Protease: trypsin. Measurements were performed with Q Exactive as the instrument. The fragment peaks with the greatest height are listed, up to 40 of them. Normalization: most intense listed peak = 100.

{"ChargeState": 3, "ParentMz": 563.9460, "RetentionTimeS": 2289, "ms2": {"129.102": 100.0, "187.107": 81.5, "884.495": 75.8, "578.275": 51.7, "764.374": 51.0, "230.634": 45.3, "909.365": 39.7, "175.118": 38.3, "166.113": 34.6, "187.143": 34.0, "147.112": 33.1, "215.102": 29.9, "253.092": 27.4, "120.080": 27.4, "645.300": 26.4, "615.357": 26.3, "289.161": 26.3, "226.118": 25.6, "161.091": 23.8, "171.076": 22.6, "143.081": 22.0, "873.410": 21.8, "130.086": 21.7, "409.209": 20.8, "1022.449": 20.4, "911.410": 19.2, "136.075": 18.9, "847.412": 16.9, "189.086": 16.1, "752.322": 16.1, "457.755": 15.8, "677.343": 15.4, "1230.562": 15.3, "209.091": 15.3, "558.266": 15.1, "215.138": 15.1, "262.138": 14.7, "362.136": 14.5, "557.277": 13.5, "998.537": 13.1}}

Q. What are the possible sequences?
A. VREMEVELEDERR - very strong, 99%

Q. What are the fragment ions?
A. 120.080 b2-NH3^2+ | 166.113 y2^2+ | 175.118 y1 | 230.634 y3^2+ | 409.209 y6^2+ | 557.277 y4-H2O | 558.266 b9^2+ | 645.300 b5 | 873.410 b7 | 1230.562 b10

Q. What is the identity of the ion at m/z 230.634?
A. The m/z 230.634 peak is y3^2+, meaning the last 3 residues (ERR), charge 2+.

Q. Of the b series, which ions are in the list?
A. b5, b7, b9 and b10.

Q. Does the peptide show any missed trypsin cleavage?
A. After R2 and R12; 2 in total.

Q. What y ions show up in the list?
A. y1, y2, y3 and y6.